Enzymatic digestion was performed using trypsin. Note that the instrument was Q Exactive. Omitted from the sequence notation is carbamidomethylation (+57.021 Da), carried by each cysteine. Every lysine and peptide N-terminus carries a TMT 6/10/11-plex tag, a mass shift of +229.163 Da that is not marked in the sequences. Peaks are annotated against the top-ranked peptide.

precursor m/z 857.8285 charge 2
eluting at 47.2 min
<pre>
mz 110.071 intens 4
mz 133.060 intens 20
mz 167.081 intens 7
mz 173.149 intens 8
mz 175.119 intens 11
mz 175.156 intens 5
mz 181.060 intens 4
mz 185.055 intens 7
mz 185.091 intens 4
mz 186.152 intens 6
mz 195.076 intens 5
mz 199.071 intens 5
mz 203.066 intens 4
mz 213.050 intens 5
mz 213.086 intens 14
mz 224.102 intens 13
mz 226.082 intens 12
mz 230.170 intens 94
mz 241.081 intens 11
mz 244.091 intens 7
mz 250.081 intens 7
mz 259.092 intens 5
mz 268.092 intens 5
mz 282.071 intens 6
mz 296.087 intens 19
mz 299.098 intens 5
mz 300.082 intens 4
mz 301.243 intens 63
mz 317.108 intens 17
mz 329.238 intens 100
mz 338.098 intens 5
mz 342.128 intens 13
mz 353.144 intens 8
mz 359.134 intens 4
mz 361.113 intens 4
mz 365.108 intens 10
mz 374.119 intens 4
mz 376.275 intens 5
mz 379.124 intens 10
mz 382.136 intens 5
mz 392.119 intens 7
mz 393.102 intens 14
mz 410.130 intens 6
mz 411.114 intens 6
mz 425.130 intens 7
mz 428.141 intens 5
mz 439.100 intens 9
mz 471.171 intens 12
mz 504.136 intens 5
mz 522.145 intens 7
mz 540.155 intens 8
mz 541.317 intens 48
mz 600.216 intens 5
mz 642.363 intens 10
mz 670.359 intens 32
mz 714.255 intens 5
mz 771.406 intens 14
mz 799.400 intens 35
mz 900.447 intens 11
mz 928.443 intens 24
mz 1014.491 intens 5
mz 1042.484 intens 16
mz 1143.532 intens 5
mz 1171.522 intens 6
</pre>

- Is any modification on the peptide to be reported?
  Yes, the following: phosphorylation on S10.

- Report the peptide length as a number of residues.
  It contains 12 residues.

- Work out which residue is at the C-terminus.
  Asparagine, written N.

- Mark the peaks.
  * 133.06 = y1
* 185.09 = PD-CO internal
* 213.09 = PD internal
* 226.08 = EN-H2O internal
* 230.17 = cleaved tag
* 241.08 = EE-H2O internal
* 244.09 = EN internal
* 259.09 = EE internal
* 301.24 = a1
* 317.11 = y3-H3PO4
* 329.24 = b1
* 342.13 = PDE internal
* 374.12 = DEE internal
* 471.17 = PDEE internal
* 541.32 = b3
* 600.22 = PDEEE internal
* 642.36 = a4
* 670.36 = b4
* 714.26 = PDEEEN internal
* 771.41 = a5
* 799.40 = b5
* 900.45 = a6
* 928.44 = b6
* 1014.49 = a7
* 1042.48 = b7
* 1143.53 = a8
* 1171.52 = b8

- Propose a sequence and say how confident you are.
  VPDEEENEES(+79.97)DN
Probability correct: 99%

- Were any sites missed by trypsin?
  Zero.

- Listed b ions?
  b1, b3, b4, b5, b6, b7 and b8.

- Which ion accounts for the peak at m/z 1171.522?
  Peak at m/z 1171.522, assigned b8: the first 8 residues (VPDEEENE), charge 1+.

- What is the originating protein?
  DNA topoisomerase 2-alpha (TOP2A, P11388), residues 1097 to 1108.